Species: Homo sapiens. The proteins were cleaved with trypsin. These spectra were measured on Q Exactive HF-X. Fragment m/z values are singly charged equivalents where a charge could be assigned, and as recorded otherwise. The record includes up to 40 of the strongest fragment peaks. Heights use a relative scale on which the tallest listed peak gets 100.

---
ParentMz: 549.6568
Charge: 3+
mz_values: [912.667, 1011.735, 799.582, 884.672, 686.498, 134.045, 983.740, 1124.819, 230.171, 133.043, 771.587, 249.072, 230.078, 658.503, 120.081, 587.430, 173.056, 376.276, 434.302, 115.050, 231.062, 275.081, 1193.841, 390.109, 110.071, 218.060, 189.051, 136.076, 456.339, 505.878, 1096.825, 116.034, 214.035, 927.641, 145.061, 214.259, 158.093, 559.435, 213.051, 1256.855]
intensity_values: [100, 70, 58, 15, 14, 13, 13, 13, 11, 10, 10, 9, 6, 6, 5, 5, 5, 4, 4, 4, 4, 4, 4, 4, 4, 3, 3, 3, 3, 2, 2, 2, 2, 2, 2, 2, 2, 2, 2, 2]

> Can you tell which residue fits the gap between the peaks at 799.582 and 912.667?
The gap equals 113.085 and corresponds to leucine or isoleucine (L/I), which has a residue mass of 113.084.

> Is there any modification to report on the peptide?
Yes, the peptide carries a TMT 6/10/11-plex tag on the N-terminus, a TMT 6/10/11-plex tag on K1 and carbamidomethylation on C7.

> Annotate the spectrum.
mz,ion
115.050,int GG
116.034,y1-H2O
133.043,immonium C(cam)
134.045,y1
145.061,int GD-CO
173.056,int GD
218.060,int C(+57.02)G
230.078,int GGD
230.171,whole tag
231.062,y2-H2O
249.072,y2
275.081,int C(+57.02)GG
390.109,int C(+57.02)GGD
559.435,a1
587.430,b1
658.503,a2
686.498,b2
771.587,a3
799.582,b3
884.672,a4
912.667,b4
983.740,a5
1011.735,b5
1096.825,a6
1124.819,b6

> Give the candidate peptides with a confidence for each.
  (+229.16)-K(+229.16)VLLVLC(+57.02)GGDD [99%]

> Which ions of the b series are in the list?
b1, b2, b3, b4, b5 and b6.

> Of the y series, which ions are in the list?
y1 and y2.